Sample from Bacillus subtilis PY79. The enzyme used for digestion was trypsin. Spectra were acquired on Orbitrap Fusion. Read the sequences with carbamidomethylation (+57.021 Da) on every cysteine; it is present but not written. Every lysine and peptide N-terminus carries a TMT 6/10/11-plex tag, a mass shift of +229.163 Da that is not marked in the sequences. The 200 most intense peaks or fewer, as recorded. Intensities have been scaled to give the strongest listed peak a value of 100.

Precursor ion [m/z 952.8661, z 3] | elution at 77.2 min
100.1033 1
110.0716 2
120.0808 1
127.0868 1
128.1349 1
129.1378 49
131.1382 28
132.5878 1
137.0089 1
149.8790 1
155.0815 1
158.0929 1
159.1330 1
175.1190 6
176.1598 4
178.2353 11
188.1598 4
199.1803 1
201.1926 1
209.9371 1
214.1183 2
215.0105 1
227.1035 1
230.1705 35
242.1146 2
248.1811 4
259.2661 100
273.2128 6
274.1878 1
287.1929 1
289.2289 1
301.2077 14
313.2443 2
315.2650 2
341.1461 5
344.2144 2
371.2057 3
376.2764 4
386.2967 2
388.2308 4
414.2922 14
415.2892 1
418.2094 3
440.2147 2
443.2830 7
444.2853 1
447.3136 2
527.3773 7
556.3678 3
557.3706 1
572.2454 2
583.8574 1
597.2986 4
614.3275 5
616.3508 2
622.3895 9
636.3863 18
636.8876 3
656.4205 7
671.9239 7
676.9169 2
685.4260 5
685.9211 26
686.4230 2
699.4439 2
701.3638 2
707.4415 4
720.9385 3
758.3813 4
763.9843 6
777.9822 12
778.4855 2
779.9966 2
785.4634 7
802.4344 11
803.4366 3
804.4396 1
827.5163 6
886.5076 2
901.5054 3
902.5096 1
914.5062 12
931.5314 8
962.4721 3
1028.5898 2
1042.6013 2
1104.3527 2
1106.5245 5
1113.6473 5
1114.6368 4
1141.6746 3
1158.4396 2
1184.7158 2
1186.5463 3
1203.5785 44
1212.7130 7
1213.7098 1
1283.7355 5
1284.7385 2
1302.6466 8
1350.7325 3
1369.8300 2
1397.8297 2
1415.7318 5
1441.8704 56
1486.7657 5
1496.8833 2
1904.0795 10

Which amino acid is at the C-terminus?
It is arginine (R).

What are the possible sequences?
ALLEEEKVAIVPGSGFGSPENVR, 0.99

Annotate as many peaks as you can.
1441.8704 = b9 | 129.1378 = reporter ion | 1203.5785 = y12 | 230.1705 = tag ion | 131.1382 = reporter ion | 685.9211 = b8++ | 636.3863 = b7++ | 414.2922 = b2 | 301.2077 = b1 | 777.9822 = b10++ | 914.5062 = b6 | 1302.6466 = y13 | 527.3773 = b3 | 785.4634 = b5 | 656.4205 = b4 | 827.5163 = b11++ | 175.1190 = y1 | 273.2128 = a1 | 1106.5245 = y11 | 1486.7657 = y15 | 1415.7318 = y14 | 341.1461 = int. PEN | 614.3275 = y5 | 388.2308 = y3 | 597.2986 = y5-NH3 | 758.3813 = y7 | 962.4721 = y9 | 1186.5463 = y12-NH3 | 636.8876 = b7++ isotope | 371.2057 = y3-NH3 | 214.1183 = int. NV | 778.4855 = b10++ isotope | 686.4230 = b8++ isotope | 386.2967 = a2 | 701.3638 = y6 | 242.1146 = int. PGS | 886.5076 = a6 | 440.2147 = int. PENV | 616.3508 = int. EEK | 676.9169 = b8-H2O++ | 227.1035 = int. PE | 274.1878 = y2 | 128.1349 = reporter ion | 155.0815 = int. PG | 127.0868 = int. PG-CO | 158.0929 = y1-NH3 | 120.0808 = immonium F

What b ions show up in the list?
b1, b2, b3, b4, b5, b6, b7, b8, b9, b10 and b11.

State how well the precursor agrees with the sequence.
The calculated m/z comes out at 952.8672, for an error of -1.2 ppm.

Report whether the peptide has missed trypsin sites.
No cut occurred after K7, so the count is 1.